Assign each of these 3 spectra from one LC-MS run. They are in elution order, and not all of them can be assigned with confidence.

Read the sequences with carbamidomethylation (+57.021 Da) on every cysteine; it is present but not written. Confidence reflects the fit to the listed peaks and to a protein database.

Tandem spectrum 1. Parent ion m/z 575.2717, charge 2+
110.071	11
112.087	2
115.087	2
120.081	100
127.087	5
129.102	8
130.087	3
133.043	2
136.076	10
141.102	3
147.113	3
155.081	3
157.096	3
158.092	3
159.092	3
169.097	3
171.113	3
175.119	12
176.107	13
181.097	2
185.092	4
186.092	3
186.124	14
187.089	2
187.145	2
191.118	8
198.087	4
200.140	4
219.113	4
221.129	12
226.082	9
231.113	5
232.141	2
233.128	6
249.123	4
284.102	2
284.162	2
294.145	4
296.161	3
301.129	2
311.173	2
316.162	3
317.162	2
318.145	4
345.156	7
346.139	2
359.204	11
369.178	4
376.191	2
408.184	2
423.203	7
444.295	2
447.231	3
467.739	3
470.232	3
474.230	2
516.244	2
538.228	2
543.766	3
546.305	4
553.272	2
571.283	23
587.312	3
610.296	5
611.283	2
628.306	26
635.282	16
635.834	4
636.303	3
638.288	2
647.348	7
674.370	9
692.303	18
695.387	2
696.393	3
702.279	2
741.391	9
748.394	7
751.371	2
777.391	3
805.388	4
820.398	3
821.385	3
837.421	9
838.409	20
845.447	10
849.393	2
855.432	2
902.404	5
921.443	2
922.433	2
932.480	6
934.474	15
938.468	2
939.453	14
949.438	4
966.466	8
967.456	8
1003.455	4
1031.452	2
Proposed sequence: FT(-18.01)NIGPDTM(+15.99)R (80%)
Identified fragments:
ion	m/z
Imm-R-NH3	112.087
Imm-F	120.081
y1-NH3	158.092
y1	175.119
b2	231.113
T(-18.01)NI internal	311.173
a3	317.162
y5 2+	318.145
b3	345.156
y3-CH4SO	359.204
y3	423.203
y4-CH4SO	474.230
y4	538.228
y5-CH4SO	571.283
y6-CH4SO	628.306
y5	635.282
y6	692.303
y7-CH4SO	741.391
y7	805.388
y8-CH4SO	855.432
y8-NH3	902.404
y9-CH4SO	938.468

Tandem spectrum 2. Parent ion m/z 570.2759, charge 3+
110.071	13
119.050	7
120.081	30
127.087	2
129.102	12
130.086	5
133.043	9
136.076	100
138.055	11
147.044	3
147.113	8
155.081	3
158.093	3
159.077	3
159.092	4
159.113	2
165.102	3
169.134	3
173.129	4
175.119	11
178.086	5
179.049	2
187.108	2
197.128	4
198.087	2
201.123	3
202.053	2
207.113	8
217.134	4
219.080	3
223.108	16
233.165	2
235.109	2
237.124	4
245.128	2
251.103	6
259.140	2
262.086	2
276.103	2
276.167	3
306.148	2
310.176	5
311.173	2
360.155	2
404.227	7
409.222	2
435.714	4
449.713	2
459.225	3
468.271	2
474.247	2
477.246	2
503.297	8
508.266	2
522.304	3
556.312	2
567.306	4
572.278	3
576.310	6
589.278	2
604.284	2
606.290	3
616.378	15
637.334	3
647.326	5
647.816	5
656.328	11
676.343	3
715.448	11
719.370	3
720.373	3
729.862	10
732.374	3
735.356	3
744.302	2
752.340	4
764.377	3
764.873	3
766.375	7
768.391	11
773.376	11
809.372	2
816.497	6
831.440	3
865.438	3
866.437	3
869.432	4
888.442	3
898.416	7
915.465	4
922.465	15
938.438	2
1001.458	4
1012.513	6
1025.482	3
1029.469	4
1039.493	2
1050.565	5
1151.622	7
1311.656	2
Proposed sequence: YSFCTD(-18.01)HTVLVQTR (70%); alternatively YSFCTDHT(-18.01)VLVQTR (10%); alternatively YSFCT(-18.01)DHTVLVQTR (5%)
From protein: Fibronectin (FN1, P02751)
Identified fragments, assuming the first:
ion	m/z
Imm-H	110.071
Imm-F	120.081
Imm-C(cam)	133.043
Imm-Y	136.076
y1-NH3	158.093
TV-CO internal	173.129
y1	175.119
TV internal	201.123
SF-CO internal	207.113
a2	223.108
SF internal	235.109
b2	251.103
y2-NH3	259.140
CT internal	262.086
y2	276.167
y3	404.227
y8-H2O 2+	468.271
y4	503.297
y10-H2O 2+	567.306
y10 2+	576.310
y5	616.378
y11-H2O 2+	647.326
y11-NH3 2+	647.816
y11 2+	656.328
y6	715.448
y12 2+	729.862
y13-H2O 2+	764.377
y13-NH3 2+	764.873
y13 2+	773.376
y7	816.497
y9	1050.565
y10	1151.622
y11	1311.656

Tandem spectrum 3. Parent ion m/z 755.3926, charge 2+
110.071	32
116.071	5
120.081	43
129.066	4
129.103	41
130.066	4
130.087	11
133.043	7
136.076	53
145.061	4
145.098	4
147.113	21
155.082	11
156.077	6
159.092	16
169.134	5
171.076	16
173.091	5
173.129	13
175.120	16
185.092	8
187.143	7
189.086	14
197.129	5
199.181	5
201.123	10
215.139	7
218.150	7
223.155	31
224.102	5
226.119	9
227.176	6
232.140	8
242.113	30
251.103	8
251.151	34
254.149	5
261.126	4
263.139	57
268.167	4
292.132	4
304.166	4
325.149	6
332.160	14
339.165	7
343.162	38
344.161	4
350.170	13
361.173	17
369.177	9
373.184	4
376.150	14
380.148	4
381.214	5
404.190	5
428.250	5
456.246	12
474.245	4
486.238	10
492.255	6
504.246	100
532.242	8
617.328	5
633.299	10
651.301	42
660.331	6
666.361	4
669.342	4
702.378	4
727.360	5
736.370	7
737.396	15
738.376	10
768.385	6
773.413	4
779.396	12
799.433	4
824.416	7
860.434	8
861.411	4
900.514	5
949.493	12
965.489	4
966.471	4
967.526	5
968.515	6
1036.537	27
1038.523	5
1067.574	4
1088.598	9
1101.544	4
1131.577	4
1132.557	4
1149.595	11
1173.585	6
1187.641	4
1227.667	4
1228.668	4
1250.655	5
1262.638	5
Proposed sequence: STATISGLKPGVDYT (99%)
Precursor mass error: -1.1 ppm
From protein: Fibronectin (FN1, P02751)
Identified fragments:
ion	m/z
Imm-Y	136.076
b2-H2O	171.076
b2	189.086
b3-H2O	242.113
PGV internal	254.149
b4-H2O	343.162
b4	361.173
PGVD internal	369.177
y3-H2O	380.148
b5-H2O	456.246
PGVDY internal	532.242
y12-NH3 2+	617.328
y6-H2O	633.299
y6	651.301
y7	779.396
y9	949.493
y10	1036.537
y11	1149.595
b13	1227.667
b13 isotope	1228.668
y12	1250.655

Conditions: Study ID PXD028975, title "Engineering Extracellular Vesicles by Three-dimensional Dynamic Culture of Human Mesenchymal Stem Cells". Organism: Homo sapiens. Conditions of this sample: strain: primary bone marrow mesenchymal stem cells; material: extracellular vesicles from conditioned medium; treatment: 3D dynamic aggregate culture; medium: alpha-MEM with 10% EV-depleted fetal bovine serum; extract: PEG precipitation, S-trap digest, high pH reversed-phase fractionation. Digestion was done with trypsin. Instrument | Q Exactive HF.